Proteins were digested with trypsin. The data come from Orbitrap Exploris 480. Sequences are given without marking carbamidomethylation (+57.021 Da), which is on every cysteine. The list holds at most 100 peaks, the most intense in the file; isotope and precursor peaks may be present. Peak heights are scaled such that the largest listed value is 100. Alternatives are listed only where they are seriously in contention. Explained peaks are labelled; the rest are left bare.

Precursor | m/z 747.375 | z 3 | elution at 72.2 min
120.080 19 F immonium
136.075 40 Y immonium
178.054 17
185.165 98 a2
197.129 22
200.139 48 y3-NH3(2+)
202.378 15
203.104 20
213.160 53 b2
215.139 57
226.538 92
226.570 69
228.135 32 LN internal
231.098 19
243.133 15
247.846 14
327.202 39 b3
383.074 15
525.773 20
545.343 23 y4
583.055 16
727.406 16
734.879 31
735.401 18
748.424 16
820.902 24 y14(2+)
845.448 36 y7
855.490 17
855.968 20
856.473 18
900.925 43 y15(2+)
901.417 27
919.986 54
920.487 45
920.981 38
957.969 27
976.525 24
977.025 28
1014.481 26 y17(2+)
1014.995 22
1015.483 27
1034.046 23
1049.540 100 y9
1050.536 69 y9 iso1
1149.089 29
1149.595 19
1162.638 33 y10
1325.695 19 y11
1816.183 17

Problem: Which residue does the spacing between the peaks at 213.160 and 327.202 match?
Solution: The gap is 114.042, which matches asparagine (N), residue mass 114.043.

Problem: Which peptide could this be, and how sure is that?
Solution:
* VLNLCSNNYLGFANDERLK, 99%

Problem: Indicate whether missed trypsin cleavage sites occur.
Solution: The chain stayed uncut after R17, which makes 1.

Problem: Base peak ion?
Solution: m/z 1049.540: y9, the last 9 residues (GFANDERLK), charge 1+.

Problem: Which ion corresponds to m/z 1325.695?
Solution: What appears at m/z 1325.695 is y11, namely the last 11 residues (YLGFANDERLK), charge 1+.

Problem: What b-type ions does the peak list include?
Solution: b2 and b3.